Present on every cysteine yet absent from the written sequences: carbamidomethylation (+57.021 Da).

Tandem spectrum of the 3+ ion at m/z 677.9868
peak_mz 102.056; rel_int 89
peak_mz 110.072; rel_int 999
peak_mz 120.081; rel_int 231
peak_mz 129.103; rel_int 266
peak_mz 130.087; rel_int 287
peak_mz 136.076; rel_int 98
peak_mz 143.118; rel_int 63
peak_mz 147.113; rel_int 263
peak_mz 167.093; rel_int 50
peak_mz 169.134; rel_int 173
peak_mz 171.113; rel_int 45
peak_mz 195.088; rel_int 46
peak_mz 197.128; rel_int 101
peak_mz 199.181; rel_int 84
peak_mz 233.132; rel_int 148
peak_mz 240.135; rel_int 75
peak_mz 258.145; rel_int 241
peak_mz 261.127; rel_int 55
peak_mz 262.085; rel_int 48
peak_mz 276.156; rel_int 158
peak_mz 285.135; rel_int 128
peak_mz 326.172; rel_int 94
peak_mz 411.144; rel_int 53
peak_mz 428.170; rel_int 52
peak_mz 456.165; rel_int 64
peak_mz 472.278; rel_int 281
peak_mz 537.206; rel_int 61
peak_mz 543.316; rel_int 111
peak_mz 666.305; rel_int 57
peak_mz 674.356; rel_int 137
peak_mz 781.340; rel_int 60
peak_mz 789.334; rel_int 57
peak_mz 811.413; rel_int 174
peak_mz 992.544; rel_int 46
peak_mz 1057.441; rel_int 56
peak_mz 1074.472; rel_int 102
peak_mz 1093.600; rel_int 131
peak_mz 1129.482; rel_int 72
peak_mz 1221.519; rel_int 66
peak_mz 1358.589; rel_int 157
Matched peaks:
147.113 y1 +K
276.156 y2 +E
472.278 y4 +PV
543.316 y5 +A
674.356 y6 +M
811.413 y7 +H
262.085 b2 +M[+15.9949]N
456.165 b4 +GH
789.334 b7 +YGL
1074.472 b10 +GID
1221.519 b11 +F
1358.589 b12 +H
129.103 y1-H2O
130.087 y1-NH3
258.145 y2-H2O
1057.441 b10-NH3
428.170 a4
143.118 int. GL-CO
167.093 int. GH-CO
169.134 int. PV-CO
171.113 int. GL
195.088 int. GH
197.128 int. PV
285.135 int. FH
326.172 int. PVE
102.056 immonium E
110.072 immonium H
120.081 immonium F
136.076 immonium Y
Best match: M[+15.9949]NGHYGLGIDFHMAPVEK, probability 0.99
Monoisotopic mass: 2030.9343 Da; Precursor mass error: +2.1 ppm; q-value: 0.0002; Stretches of unproven order: M1-N2, G3-H4, Y5-L7, G8-D10, P15-V16

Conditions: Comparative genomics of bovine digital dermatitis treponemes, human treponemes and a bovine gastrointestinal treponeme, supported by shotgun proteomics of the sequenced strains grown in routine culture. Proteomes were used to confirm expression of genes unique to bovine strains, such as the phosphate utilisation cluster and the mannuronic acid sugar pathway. Digest: trypsin. Spectrometer: Q Exactive.